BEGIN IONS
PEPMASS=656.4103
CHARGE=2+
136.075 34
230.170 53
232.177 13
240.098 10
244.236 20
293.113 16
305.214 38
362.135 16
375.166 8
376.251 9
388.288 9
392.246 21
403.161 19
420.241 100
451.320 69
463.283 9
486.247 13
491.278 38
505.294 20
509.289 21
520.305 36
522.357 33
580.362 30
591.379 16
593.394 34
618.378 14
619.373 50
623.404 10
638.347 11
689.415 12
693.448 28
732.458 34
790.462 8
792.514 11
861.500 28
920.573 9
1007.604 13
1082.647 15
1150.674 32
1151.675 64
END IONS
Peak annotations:
mz,ion
451.320,y1
522.357,y2
623.404,y3
376.251,b1
505.294,b2
618.378,b3
689.415,b4
790.462,b5
861.500,b6
305.214,whole tag
Putative peptide: (+304.21)-AEIATAK(+304.21) (confidence 99%)
Modifications: a TMTpro tag on the N-terminus and a TMTpro tag on K7
Elemental formula: C46[13C]14H104N10[15N]4O17
Monoisotopic mass: 1310.8055 Da
Precursor error: +0.4 ppm
Share of listed intensity explained: 24%
Bonds covered: 6 of 6
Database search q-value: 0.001
Species: Mus musculus

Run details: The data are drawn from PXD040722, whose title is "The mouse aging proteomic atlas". The sample analysed here came from Mus musculus. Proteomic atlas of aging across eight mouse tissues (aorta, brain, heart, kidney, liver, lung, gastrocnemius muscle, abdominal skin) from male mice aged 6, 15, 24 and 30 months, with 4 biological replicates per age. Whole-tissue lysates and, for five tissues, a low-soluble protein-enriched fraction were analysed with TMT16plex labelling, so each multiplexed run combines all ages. Enzyme used for proteolysis: trypsin. Acquisition instrument: Orbitrap Fusion Lumos.